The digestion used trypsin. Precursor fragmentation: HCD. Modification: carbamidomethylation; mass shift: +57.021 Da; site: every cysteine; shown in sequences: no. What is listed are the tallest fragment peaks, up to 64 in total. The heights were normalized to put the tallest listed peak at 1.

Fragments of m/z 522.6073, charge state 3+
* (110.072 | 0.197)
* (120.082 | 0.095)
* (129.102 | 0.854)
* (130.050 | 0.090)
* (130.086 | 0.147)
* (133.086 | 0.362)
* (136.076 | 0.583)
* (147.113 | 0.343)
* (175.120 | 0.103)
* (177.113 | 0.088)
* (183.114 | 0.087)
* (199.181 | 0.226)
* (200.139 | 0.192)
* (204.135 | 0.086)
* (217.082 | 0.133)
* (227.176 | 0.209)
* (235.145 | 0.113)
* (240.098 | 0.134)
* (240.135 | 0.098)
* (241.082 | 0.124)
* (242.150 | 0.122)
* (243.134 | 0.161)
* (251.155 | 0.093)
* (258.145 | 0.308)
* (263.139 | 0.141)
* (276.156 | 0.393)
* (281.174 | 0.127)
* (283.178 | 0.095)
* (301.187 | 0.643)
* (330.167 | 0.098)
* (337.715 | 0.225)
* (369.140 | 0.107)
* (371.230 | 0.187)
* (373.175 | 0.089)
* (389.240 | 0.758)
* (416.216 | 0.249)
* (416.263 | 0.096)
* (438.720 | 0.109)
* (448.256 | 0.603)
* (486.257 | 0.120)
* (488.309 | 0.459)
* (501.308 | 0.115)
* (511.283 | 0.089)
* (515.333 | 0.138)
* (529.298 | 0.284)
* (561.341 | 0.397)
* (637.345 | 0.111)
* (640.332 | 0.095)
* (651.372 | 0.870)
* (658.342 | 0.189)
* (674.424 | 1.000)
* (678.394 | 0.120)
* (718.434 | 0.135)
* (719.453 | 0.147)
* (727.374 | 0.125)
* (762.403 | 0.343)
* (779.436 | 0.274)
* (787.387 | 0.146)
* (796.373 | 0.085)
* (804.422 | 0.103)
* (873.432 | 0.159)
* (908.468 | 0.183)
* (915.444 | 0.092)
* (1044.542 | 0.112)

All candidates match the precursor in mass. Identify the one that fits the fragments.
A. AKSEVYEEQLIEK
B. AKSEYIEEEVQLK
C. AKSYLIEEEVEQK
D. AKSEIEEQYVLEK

Final answer: D, AKSEIEEQYVLEK.

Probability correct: 99%
Fragment assignments:
  129.102 y1-H2O
  130.086 y1-NH3
  136.076 imm. Y
  147.113 y1
  183.114 b2-NH3
  200.139 b2
  217.082 int(SE)
  235.145 int(YV-CO)
  243.134 int(EI)
  258.145 y2-H2O
  263.139 int(YV)
  276.156 y2
  330.167 int(SEI)
  371.230 y3-H2O
  389.240 y3
  416.216 b4
  488.309 y4
  501.308 a5
  511.283 b5-H2O
  529.298 b5
  640.332 y10++
  651.372 y5
  658.342 b6
  762.403 y6-NH3
  779.436 y6
  787.387 b7
  908.468 y7
  915.444 b8